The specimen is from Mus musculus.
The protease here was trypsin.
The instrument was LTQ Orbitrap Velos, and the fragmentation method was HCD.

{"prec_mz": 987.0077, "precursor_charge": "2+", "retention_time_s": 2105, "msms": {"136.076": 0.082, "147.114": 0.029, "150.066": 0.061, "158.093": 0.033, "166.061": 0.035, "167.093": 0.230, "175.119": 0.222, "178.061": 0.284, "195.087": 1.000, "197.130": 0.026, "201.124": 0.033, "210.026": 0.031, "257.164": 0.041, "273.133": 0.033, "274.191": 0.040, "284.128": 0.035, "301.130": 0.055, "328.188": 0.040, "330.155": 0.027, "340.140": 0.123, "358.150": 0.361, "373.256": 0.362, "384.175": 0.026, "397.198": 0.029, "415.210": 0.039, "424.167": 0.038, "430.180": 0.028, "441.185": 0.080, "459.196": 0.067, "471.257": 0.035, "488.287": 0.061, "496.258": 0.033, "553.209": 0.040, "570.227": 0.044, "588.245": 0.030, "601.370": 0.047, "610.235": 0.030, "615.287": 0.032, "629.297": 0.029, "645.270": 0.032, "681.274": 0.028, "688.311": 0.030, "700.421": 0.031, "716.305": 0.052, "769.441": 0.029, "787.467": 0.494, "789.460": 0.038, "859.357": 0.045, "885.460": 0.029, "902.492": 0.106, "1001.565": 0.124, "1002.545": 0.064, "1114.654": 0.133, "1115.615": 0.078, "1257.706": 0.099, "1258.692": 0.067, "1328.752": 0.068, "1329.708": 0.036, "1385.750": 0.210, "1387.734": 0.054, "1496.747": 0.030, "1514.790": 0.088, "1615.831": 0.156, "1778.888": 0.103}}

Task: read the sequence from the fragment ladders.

The neutral mass calculated from the precursor m/z 987.0077 and charge 2+ is 1972.001 Da.

y series, C-terminal end first, starting from the mass of water plus a proton (19.018):
y1 175.119: +156.101 = R
y2 274.191: +99.072 = V
y3 373.256: +99.065 = V
y4 488.287: +115.031 = D
y5 601.370: +113.083 = L/I
y? 787.467: +186.097 = a gap (could be W, or S + V, in either order)
y? 902.492: +115.025 = D
y? 1001.565: +99.073 = V
y? 1114.654: +113.089 = L/I
y? 1257.706: +143.052 = E(+14.02)
y? 1328.752: +71.046 = A
Going from the last y ion to the whole peptide (MH+): 644.26 = residues left unassigned

b series, read from the N-terminus, beginning at a proton (1.007):
b2 195.087: +194.080 = a gap (could be G + H, in either order)
b3 358.150: +163.063 = Y
b4 459.196: +101.046 = T
b5 588.245: +129.049 = E
b6 645.270: +57.025 = G
b7 716.305: +71.035 = A
b8 859.357: +143.052 = E(+14.02)

That gives [194.080 Da]YTEGAE(+14.02)LVD[186.097 Da]LDVVR; these steps do not settle the rest. Leu and Ile weigh the same, so both are written L.

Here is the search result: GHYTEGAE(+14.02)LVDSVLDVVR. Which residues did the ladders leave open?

Gap 194.080 -> GH (194.080)
Gap 186.097 -> SV (186.100)
Total: 1971.990 Da calculated, 1972.001 Da from the precursor.

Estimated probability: 90%
Fragment matches:
* 136.076 = imm. Y
* 158.093 = y1-NH3
* 167.093 = a2
* 175.119 = y1
* 195.087 = b2
* 257.164 = y2-NH3
* 273.133 = internal HY-CO
* 274.191 = y2
* 301.130 = internal HY
* 328.188 = internal AE(+14.02)L
* 330.155 = a3
* 340.140 = b3-H2O
* 358.150 = b3
* 373.256 = y3
* 441.185 = b4-H2O
* 459.196 = b4
* 471.257 = y4-NH3
* 488.287 = y4
* 570.227 = b5-H2O
* 588.245 = b5
* 601.370 = y5
* 645.270 = b6
* 716.305 = b7
* 787.467 = y7
* 859.357 = b8
* 885.460 = y8-NH3
* 902.492 = y8
* 1001.565 = y9
* 1114.654 = y10
* 1257.706 = y11
* 1328.752 = y12
* 1385.750 = y13
* 1514.790 = y14
* 1615.831 = y15
* 1778.888 = y16